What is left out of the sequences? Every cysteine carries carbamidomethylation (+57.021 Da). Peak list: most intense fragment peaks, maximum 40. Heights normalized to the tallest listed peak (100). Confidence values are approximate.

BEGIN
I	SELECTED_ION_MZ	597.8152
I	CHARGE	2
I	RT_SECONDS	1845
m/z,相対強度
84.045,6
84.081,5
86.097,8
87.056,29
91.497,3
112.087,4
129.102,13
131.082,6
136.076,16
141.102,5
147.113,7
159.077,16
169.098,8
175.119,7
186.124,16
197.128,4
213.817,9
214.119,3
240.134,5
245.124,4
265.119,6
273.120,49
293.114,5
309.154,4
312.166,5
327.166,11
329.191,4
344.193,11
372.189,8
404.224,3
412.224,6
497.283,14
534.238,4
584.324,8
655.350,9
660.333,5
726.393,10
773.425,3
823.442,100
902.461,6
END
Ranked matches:
  SANVPAASPAPGR 99%
Molecular formula: C50H83N17O17; Monoisotopic mass: 1193.6153 Da; Intensity explained: 77%; Backbone bonds with an ion: 9 of 12; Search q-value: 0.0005; Protein: Death-inducer obliterator 1 (Dido1, Q8C9B9); Taxon: Mus musculus; Termini: one end was not made by the enzyme; Residues whose order the peaks leave open: S1-A2, P9-A10, P11-G12
Peak annotations:
* 175.119 = y1+
* 329.191 = y3+
* 497.283 = y5+
* 584.324 = y6+
* 655.350 = y7+
* 726.393 = y8+
* 823.442 = y9+
* 412.224 = y9++
* 159.077 = b2+
* 273.120 = b3+
* 372.189 = b4+
* 312.166 = y3-NH3+
* 131.082 = a2+
* 245.124 = a3+
* 344.193 = a4+
* 141.102 = internal PA-CO
* 169.098 = internal PA
* 186.124 = internal NV-CO
* 197.128 = internal VP
* 214.119 = internal NV
* 240.134 = internal PAA
* 327.166 = internal PAAS
* 87.056 = imm. N
* 112.087 = imm. R-NH3

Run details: Species listed for the study: Bos taurus and Mus musculus. Recorded for this sample: material: retina serial section; section number: 6. The proteins underwent trypsin digestion. Acquired on Q Exactive HF with HCD.